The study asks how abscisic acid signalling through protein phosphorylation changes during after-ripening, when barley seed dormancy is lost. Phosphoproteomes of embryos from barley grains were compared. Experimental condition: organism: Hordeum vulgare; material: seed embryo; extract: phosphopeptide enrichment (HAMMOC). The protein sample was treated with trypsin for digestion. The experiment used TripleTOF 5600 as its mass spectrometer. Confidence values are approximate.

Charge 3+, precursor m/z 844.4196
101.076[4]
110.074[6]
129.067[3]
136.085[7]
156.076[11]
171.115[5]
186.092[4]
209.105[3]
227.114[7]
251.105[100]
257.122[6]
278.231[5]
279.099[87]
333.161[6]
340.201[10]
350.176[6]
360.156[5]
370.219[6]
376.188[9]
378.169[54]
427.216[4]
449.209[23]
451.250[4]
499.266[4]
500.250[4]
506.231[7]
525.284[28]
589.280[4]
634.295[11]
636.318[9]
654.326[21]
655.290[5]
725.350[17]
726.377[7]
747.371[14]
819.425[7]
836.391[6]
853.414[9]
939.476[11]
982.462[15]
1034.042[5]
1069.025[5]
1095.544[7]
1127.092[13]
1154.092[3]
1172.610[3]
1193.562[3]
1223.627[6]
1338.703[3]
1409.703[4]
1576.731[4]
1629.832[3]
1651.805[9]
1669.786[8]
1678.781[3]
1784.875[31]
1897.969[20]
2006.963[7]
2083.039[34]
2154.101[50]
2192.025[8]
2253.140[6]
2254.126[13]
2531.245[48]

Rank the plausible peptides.
DYVAGQIFDLADKLEQAEGQLAH (prob. 99%)

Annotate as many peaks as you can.
156.076 [y1], 227.114 [y2], 340.201 [y3], 525.284 [y5], 654.326 [y6], 725.350 [y7], 853.414 [y8], 427.216 [y8++], 982.462 [y9], 1095.544 [y10], 1223.627 [y11], 1409.703 [y13], 819.425 [y15++], 1784.875 [y16], 1897.969 [y17], 2083.039 [y19], 2154.101 [y20], 2253.140 [y21], 1127.092 [y21++], 279.099 [b2], 378.169 [b3], 449.209 [b4], 506.231 [b5], 634.295 [b6], 747.371 [b7], 1193.562 [b11], 939.476 [b17++], 2006.963 [b18], 2192.025 [b20], 209.105 [y2-H2O], 636.318 [y6-H2O], 836.391 [y8-NH3], 1069.025 [y20-NH3++], 360.156 [b3-H2O], 251.105 [a2], 350.176 [a3], 2531.245 [precursor], 129.067 [internal AG], 171.115 [internal VA], 376.188 [internal IFD], 2254.126 [y21 iso1]

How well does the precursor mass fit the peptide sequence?
Since the calculated m/z is 844.4186, the error works out to +1.2 ppm.

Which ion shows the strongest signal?
The peak at m/z 251.105 is a2: the first 2 residues (DY), charge 1+, minus CO.

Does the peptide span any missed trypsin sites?
Yes: after K13 (1 in all).

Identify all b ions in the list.
b2, b3, b4, b5, b6, b7, b11, b17, b18 and b20.